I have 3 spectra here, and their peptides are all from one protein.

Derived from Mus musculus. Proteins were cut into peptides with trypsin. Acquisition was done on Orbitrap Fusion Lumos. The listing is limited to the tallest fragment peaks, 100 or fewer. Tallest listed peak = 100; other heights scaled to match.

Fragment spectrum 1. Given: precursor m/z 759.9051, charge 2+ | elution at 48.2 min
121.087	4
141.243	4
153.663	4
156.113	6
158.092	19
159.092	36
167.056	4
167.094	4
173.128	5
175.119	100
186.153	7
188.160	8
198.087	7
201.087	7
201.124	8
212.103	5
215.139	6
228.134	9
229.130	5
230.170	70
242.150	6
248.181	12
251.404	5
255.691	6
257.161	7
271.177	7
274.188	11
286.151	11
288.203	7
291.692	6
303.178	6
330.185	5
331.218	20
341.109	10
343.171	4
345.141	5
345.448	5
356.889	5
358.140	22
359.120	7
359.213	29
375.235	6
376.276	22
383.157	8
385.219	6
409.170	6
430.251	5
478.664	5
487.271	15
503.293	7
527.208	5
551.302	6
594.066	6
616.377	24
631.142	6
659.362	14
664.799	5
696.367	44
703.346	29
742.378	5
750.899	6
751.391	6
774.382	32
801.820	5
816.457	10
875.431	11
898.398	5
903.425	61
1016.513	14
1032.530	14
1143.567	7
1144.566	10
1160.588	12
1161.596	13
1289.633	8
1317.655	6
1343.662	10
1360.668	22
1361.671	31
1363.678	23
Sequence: [+229.1629]-EQSEAELQTVR - 0.99
Fragment assignments: 158.09: y1-NH3 | 173.13: int(TV-CO) | 175.12: y1 | 201.09: int(EA) | 201.12: int(TV) | 230.17: cleaved tag | 242.15: int(LQ) | 257.16: y2-NH3 | 274.19: y2 | 331.22: a1 | 345.14: int(QSE) | 359.21: b1 | 375.24: y3 | 487.27: b2 | 503.29: y4 | 616.38: y5 | 703.35: b4 | 750.90: precursor-H2O 2+ | 751.39: precursor-NH3 2+ | 774.38: b5 | 816.46: y7 | 875.43: a6 | 903.43: b6 | 1016.51: b7 | 1032.53: y9 | 1143.57: y10-NH3 | 1144.57: b8 | 1160.59: y10 | 1161.60: y10 iso1

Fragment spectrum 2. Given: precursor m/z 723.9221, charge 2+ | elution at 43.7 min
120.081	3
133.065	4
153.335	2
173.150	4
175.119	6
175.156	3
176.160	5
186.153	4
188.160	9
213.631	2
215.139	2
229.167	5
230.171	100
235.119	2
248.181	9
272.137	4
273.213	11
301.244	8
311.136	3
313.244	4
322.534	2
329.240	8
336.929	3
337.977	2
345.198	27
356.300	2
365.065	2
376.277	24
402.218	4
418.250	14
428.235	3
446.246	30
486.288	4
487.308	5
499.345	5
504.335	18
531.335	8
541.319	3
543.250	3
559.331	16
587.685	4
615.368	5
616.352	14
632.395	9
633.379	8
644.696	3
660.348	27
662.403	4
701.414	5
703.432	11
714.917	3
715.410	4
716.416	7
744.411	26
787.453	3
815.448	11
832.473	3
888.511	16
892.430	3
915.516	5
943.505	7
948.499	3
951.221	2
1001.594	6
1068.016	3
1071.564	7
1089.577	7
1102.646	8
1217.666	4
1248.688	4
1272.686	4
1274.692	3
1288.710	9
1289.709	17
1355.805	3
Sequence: [+229.1629]-DTLGQAQQK[+229.1629] - 0.99
Fragment assignments: 215.14: int(TL) | 230.17: cleaved tag | 345.20: b1 | 376.28: y1 | 418.25: a2 | 428.24: b2-H2O | 446.25: b2 | 487.31: y2-NH3 | 504.34: y2 | 531.34: a3 | 541.32: b3-H2O | 559.33: b3 | 615.37: y3-NH3 | 616.35: b4 | 632.40: y3 | 703.43: y4 | 714.92: precursor-H2O 2+ | 715.41: precursor-NH3 2+ | 716.42: a5 | 744.41: b5 | 787.45: a6 | 815.45: b6 | 888.51: y6 | 915.52: a7 | 943.51: b7 | 1001.59: y7 | 1071.56: b8 | 1102.65: y8

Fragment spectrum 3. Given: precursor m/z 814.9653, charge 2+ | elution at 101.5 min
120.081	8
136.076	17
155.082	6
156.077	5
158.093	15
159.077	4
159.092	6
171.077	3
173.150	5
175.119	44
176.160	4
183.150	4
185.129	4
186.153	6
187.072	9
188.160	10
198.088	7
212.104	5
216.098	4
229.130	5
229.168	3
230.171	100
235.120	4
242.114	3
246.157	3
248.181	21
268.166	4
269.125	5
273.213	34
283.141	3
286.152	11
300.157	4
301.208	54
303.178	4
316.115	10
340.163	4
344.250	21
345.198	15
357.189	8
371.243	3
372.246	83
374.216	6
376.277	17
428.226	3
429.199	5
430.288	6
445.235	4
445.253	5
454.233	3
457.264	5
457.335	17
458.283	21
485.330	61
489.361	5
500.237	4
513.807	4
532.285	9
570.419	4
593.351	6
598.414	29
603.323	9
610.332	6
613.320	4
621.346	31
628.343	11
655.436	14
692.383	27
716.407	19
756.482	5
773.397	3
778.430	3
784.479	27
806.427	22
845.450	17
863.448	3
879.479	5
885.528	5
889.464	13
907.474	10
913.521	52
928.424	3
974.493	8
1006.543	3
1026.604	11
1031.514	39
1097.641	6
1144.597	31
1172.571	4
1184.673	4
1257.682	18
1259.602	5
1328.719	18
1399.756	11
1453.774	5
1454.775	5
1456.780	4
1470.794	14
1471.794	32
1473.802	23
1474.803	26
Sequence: [+229.1629]-AALLGEELASAAGAR - 0.99
Fragment assignments: 158.09: y1-NH3 | 159.08: int(AS) | 175.12: y1 | 185.13: int(AL) | 187.07: int(GE) | 229.13: y2-NH3 | 230.17: cleaved tag | 246.16: y2 | 273.21: a1 | 286.15: y3-NH3 | 300.16: int(LGE) | 301.21: b1 | 303.18: y3 | 316.12: int(GEE) | 344.25: a2 | 357.19: y4-NH3 | 372.25: b2 | 374.22: y4 | 428.23: y5-NH3 | 429.20: int(LGEE) | 445.25: y5 | 457.34: a3 | 485.33: b3 | 532.29: y6 | 570.42: a4 | 598.41: b4 | 603.32: y7 | 655.44: b5 | 716.41: y8 | 756.48: a6 | 784.48: b6 | 845.45: y9 | 885.53: a7 | 913.52: b7 | 974.49: y10 | 1026.60: b8 | 1031.51: y11 | 1097.64: b9 | 1144.60: y12 | 1184.67: b10 | 1257.68: y13 | 1328.72: y14

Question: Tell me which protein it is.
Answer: Calcium-binding and coiled-coil domain-containing protein 1 (Calcoco1, Q8CGU1).

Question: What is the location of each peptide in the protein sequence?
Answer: EQSEAELQTVR (280-290), DTLGQAQQK (326-334), AALLGEELASAAGAR (359-373).

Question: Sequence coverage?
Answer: 5% of the protein: 35 of 691 residues.